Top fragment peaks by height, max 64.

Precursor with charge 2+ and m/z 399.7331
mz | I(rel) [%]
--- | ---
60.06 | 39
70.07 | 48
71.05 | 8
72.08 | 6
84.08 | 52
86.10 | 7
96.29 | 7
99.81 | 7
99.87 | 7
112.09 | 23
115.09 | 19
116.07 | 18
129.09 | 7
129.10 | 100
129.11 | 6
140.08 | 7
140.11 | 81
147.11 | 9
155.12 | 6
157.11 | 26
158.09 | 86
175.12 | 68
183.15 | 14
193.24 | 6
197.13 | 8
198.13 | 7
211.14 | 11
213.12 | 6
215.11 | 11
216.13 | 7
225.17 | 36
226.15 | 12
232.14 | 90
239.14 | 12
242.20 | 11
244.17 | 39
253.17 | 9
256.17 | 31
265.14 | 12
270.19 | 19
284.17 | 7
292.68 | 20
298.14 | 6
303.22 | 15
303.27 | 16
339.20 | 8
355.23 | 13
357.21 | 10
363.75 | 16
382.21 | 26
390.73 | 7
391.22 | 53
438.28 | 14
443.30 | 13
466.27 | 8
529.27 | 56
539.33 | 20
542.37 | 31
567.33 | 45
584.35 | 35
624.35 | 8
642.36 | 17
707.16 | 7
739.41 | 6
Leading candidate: RIPAEGR, probability 0.95
Molecular formula: C33H59N13O10; Monoisotopic mass: 797.4508 Da; Precursor mass error: +1.1 ppm; Protein: Glyoxylate reductase/hydroxypyruvate reductase (GRHPR, Q9UBQ7); Species: Homo sapiens; Stretches of unproven order: P3-A4
Assigned peaks: y2 at 232.14 | y1-NH3 at 158.09 | y1 at 175.12 | y5 at 529.27 | prec-NH3 2+ at 391.22 | Imm-P at 70.07 | b5 at 567.33 | y1-H2O at 157.11 | Imm-R-NH3 at 112.09 | a5 at 539.33 | b2 at 270.19 | y6 at 642.36 | b4 at 438.28 | internal IP-CO at 183.15 | y5 2+ at 265.14 | a2 at 242.20 | internal IP at 211.14 | y2-NH3 at 215.11 | b2-NH3 at 253.17 | b6 at 624.35 | Imm-L/I at 86.10 | prec-H2O 2+ at 390.73 | b5 2+ at 284.17 | a1 at 129.11 | internal PAE at 298.14

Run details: The sample analysed here came from Homo sapiens. Experimental condition: strain: U2OS; material: cells (histone gel bands from total extract). The protease used was trypsin. Instrument = Q Exactive HF; fragmentation = HCD.